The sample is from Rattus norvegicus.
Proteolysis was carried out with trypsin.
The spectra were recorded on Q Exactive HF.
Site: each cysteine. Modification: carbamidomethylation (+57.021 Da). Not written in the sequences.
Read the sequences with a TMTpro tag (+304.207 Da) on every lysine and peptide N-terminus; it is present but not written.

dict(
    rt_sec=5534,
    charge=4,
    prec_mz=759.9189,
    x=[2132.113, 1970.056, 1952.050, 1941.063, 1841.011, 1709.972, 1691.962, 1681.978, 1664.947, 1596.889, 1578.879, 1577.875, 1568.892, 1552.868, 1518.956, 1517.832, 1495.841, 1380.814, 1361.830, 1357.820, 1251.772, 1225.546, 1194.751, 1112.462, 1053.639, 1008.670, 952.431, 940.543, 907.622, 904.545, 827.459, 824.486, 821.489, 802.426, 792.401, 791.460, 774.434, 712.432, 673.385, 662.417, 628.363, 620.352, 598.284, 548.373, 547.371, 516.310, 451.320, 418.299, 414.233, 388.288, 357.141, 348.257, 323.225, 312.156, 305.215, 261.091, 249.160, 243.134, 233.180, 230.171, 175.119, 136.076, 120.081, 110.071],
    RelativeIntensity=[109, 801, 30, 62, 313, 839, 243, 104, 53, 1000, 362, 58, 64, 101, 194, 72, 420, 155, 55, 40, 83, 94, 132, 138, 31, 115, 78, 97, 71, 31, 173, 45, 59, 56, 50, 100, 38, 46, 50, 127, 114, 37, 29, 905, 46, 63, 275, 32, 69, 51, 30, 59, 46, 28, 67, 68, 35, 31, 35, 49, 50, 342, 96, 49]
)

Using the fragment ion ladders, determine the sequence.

The precursor ion (m/z 759.9189, charge 4+) has a neutral mass of 3035.646 Da.

y series from the C-terminal end, starting value H2O + H+ (19.018):
y1 451.320: +432.302 = K(+304.21)
y2 548.373: +97.053 = P
y3 662.417: +114.044 = N
y4 791.460: +129.043 = E
y5 904.545: +113.085 = L/I
Going from the last y ion to the whole peptide (MH+): 2132.11 = a gap, not read here

b ladder, read from the N-terminal end, beginning with a proton (1.007):
b 907.622: +906.615 = a gap, not read here
b 1008.670: +101.048 = T
b 1194.751: +186.081 = W
b 1251.772: +57.021 = G
b 1380.814: +129.042 = E
b 1495.841: +115.027 = D
b 1596.889: +101.048 = T
b 1709.972: +113.083 = L/I
b 1841.011: +131.039 = M
b 1970.056: +129.045 = E

Across the two ladders, b 1970.056 to the complement of y 904.545: 163.06 = Y

Reading, N- to C-terminus: (906.615 Da)TWGEDTLMEYLENPK (unresolved stretches are given as masses). I and L are not distinguished.

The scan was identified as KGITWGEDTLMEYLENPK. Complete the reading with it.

906.615 Da is [TMTpro]-K[TMTpro]GI, whose residues add up to 906.615.
The whole peptide comes to 3035.646 Da, against 3035.646 measured.

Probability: 99%
Peak annotations:
mz,ion
1596.889,b9
548.373,y2
1709.972,b10
1970.056,b12
1495.841,b8
1578.879,b9-H2O
136.076,immonium Y
1841.011,b11
451.320,y1
1691.962,b10-H2O
1380.814,b7
1194.751,b5
662.417,y3
1008.670,b4
1681.978,a10
791.460,y4
1251.772,b6
907.622,b3
261.091,internal-ME
305.215,cleaved tag
1568.892,a9
774.434,y4-NH3
243.134,internal-LE
904.545,y5
1952.050,b12-H2O